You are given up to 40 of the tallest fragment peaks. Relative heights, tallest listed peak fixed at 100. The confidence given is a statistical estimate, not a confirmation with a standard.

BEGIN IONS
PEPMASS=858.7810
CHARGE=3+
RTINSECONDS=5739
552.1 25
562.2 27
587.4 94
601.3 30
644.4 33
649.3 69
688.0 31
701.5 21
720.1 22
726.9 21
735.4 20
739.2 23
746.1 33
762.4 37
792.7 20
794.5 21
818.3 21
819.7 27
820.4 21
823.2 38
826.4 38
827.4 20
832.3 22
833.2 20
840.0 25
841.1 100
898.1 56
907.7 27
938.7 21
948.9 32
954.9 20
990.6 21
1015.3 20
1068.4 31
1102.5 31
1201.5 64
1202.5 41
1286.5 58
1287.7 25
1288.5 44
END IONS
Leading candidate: FAIQSNGAEALALSPQTLLSC(+57.02)NIR
How sure: 90%
Mods: carbamidomethylation on C21 | Share of listed intensity explained: 47% | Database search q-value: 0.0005 | Precursor neutral mass: 2573.321 Da
Peak annotations:
m/z 562.2: y4
m/z 587.4: b12^2+
m/z 601.3: y10^2+
m/z 649.3: y5
m/z 701.5: y12^2+
m/z 726.9: b15-18^2+
m/z 762.4: y6
m/z 820.4: y15-17^2+ or y15-18^2+
m/z 898.1: b18-18^2+
m/z 1102.5: b11
m/z 1201.5: y10
m/z 1202.5: y10 13C
m/z 1286.5: b13
m/z 1287.7: b13 13C
m/z 1288.5: y11

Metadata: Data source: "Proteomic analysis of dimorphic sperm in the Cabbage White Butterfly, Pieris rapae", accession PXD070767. The sample is from Pieris rapae rapae. The study characterizes the sperm proteome of the Cabbage White butterfly, comparing fertilizing eupyrene sperm with anucleate apyrene sperm. Sperm morphs were separated by panning from wild-caught adult males, pooled three males per biological replicate (six per morph), and analyzed label-free with technical replicates. The sample: health: wild-caught adult male. The proteins underwent trypsin digestion. Recorded with CID fragmentation (instrument: Orbitrap Fusion Lumos). Fragment tolerance: 0.5 m/z.